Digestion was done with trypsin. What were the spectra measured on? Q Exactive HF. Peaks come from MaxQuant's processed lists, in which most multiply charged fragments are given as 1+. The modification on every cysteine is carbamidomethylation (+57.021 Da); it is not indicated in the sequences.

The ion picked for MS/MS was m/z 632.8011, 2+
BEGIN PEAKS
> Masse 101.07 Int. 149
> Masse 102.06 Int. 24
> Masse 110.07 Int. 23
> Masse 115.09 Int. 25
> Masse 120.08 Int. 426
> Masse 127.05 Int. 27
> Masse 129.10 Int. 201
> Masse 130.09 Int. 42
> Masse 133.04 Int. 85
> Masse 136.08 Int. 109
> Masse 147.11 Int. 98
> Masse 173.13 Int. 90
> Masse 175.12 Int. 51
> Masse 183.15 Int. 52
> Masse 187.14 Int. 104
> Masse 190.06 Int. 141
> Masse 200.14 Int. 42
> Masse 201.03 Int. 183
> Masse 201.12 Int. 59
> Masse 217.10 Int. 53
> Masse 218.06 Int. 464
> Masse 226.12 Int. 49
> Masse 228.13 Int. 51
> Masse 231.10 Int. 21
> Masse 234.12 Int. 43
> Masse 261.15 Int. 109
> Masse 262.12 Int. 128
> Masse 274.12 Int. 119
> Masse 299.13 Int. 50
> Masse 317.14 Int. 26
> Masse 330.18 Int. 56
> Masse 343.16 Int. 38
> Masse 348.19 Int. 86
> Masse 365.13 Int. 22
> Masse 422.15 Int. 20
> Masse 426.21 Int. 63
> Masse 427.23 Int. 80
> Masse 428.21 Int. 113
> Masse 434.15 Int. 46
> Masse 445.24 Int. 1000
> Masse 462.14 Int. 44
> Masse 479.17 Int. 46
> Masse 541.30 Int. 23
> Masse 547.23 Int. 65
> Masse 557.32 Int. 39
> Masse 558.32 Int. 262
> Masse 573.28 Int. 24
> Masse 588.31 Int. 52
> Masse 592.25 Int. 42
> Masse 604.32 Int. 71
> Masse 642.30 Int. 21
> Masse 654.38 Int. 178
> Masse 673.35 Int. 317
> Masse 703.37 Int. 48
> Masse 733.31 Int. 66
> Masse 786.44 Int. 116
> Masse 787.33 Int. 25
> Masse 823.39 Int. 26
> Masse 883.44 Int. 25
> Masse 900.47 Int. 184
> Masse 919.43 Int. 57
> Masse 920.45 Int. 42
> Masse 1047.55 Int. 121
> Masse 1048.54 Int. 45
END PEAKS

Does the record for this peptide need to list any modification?
No modification to report.

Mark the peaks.
147.11 y1+ +K, 261.15 y2+ +N, 348.19 y3+ +S, 445.24 y4+ +P, 558.32 y5+ +L, 673.35 y6+ +D, 786.44 y7+ +I, 900.47 y8+ +N, 1047.55 y9+ +F, 218.06 b2+ +GC, 365.13 b3+ +F, 479.17 b4+ +N, 592.25 b5+ +I, 129.10 y1-H2O+, 130.09 y1-NH3+, 330.18 y3-H2O+, 427.23 y4-H2O+, 428.21 y4-NH3+, 541.30 y5-NH3+, 883.44 y8-NH3+, 462.14 b4-NH3+, 190.06 a2+, 200.14 int(NI-CO), 228.13 int(NI), 234.12 int(FN-CO), 262.12 int(FN), 299.13 int(PSN), 343.16 int(NID), 422.15 int(CFN), 120.08 Imm-F, 133.04 Imm-C(cam)

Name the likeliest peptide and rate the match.
GCFNIDLPSNK
Confidence in the match: 99%

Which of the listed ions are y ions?
y1, y2, y3, y4, y5, y6, y7, y8 and y9.

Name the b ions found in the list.
b2, b3, b4 and b5.

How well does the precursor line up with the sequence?
By calculation the m/z is 632.8032, which means an error of -3.3 ppm.